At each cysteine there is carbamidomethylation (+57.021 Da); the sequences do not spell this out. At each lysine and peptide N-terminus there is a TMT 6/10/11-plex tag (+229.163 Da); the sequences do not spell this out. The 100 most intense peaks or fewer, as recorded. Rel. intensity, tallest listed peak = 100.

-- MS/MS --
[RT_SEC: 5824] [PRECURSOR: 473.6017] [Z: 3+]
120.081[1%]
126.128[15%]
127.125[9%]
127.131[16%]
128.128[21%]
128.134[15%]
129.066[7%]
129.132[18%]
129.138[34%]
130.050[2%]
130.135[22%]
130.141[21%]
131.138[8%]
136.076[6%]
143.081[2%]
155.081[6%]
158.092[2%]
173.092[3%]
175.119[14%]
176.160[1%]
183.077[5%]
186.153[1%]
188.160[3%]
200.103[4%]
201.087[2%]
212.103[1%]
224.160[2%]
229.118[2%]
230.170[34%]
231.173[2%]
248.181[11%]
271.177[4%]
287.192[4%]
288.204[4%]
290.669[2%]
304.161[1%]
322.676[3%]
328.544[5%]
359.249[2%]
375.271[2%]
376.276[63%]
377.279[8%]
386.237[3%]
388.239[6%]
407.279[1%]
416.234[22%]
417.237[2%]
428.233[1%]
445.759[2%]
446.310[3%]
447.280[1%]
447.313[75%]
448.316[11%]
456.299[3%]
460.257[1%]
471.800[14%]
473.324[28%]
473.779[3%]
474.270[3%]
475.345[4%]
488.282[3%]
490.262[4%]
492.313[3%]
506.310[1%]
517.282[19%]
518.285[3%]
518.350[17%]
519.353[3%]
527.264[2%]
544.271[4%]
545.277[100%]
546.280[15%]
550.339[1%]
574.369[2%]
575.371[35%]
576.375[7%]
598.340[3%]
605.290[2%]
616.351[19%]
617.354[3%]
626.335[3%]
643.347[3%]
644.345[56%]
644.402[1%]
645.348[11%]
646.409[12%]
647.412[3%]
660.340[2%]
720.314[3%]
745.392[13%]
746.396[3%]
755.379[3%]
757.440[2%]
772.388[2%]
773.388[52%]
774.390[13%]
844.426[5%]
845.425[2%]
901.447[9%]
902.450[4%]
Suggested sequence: GEEVEAGAAK - very strong
Calculated monoisotopic mass: 1417.7819 Da
Precursor mass error: +1.0 ppm
Intensity explained: 83%
From protein: Inositol 1,4,5-trisphosphate-gated calcium channel ITPR3 (ITPR3, Q14573)
Residues: 1136-1145
Identified fragments: 545.277 b3 | 447.313 y2 | 376.276 y1 | 644.345 b4 | 773.388 b5 | 575.371 y4 | 230.170 cleaved tag | 129.138 reporter | 416.234 b2 | 130.135 reporter | 128.128 reporter | 130.141 reporter | 517.282 a3 | 616.351 a4 | 129.132 reporter | 518.350 y3 | 127.131 reporter | 546.280 b3 iso1 | 128.134 reporter | 126.128 reporter | 745.392 a5 | 774.390 b5 iso1 | 646.409 y5 | 645.348 b4 iso1 | 448.316 y2 iso1 | 127.125 reporter | 901.447 b7 | 131.138 reporter | 377.279 y1 iso1 | 129.066 int(AG) | 576.375 y4 iso1 | 388.239 a2 | 183.077 int(EA-H2O) | 844.426 b6 | 200.103 int(AGA) | 287.192 b1 | 902.450 b7 iso1 | 626.335 b4-H2O | 746.396 a5 iso1 | 518.285 a3 iso1 | 519.353 y3 iso1 | 755.379 b5-H2O | 647.412 y5 iso1 | 617.354 a4 iso1 | 173.092 int(EA-CO) | 845.425 b6 iso1 | 231.173 cleaved tag iso1 | 417.237 b2 iso1 | 224.160 y2++ | 143.081 int(AA) | 757.440 y6-H2O | 229.118 int(EV) | 359.249 y1-NH3 | 201.087 int(EA) | 527.264 b3-H2O

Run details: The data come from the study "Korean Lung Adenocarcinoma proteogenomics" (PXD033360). Taxonomy: Homo sapiens. The sample: material: lung tissue; clinical group: never-smoker lung adenocarcinoma without EGFR or ALK alteration; extract: tryptic peptides, high-pH reversed-phase fraction, global proteome; fraction: 11. Digest: trypsin. Note that the data were acquired on Q Exactive with HCD fragmentation.